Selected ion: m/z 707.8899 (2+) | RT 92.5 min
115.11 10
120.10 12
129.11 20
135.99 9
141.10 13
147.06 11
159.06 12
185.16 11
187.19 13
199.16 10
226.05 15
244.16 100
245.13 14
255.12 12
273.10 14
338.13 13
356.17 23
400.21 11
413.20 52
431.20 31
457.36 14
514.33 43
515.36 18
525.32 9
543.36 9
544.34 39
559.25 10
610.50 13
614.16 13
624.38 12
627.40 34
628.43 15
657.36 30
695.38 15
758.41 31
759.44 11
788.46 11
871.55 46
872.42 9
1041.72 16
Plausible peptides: {"(carb)-AGTTGLLMIGGGVPK": "strong"}
Modified residues: carbamylation on the N-terminus
Matched intensity: 75%
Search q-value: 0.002
Residues the ladder does not order: G2-T3, G12-V13
Identified fragments: {"147.06": "y1 +K", "244.16": "y2 +P", "400.21": "y4 +GV", "457.36": "y5 +G", "514.33": "y6 +G", "627.40": "y7 +I", "758.41": "y8 +M", "871.55": "y9 +L", "1041.72": "y11 +GL", "115.11": "b1 +(carb)-A", "273.10": "b3 +GT", "431.20": "b5 +TG", "544.34": "b6 +L", "657.36": "b7 +L", "788.46": "b8 +M", "129.11": "y1-H2O", "255.12": "b3-H2O", "356.17": "b4-H2O", "413.20": "b5-H2O", "515.36": "y6 M+1", "628.43": "y7 M+1", "759.44": "y8 M+1", "872.42": "y9 M+1"}

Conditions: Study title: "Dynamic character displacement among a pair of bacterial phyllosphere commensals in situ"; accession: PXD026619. Species in the dataset: Rhizobium sp. Leaf68 and Sphingomonas sp. Leaf257. Proteins were proteolysed with trypsin. Recorded with HCD fragmentation (instrument: Orbitrap Fusion). Fragments were measured at unit resolution, so match them within 0.5 m/z.